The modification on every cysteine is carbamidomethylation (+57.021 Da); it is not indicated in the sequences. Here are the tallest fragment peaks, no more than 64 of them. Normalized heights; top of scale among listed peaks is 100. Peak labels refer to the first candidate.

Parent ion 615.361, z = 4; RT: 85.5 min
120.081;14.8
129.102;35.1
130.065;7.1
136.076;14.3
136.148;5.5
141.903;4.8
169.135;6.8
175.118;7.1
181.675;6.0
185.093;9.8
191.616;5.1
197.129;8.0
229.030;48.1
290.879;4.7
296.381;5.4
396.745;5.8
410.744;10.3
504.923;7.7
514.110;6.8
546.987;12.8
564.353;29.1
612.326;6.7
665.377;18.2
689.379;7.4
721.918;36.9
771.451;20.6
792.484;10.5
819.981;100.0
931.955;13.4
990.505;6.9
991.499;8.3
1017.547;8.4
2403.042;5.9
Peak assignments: 175.12 [y1 +R], 564.35 [y10++], 665.38 [y12++ +SD], 721.92 [y13++ +I], 771.45 [y14++ +V], 819.98 [y15++ +P], 546.99 [y15+++], 410.74 [b7++], 689.38 [b6-H2O], 169.14 [int(PV-CO)], 185.09 [int(PS)], 197.13 [int(PV)]
Top candidate: KRHPSTLPVISDARSVLLEAIR (very likely)
Calculated monoisotopic mass: 2457.4180 Da; Explained intensity: 54%; Bond coverage: 6 of 21; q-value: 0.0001; Protein: Actin-binding protein WASF1 (WASF1, Q92558); Protein positions: 485-506

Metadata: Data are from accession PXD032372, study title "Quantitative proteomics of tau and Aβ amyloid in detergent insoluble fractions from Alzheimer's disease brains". Taxonomy: Homo sapiens. The sample: material: frontal cortex; clinical group: Alzheimer's disease. enzyme=Lys-N. How were the spectra acquired? On Orbitrap Eclipse, using HCD.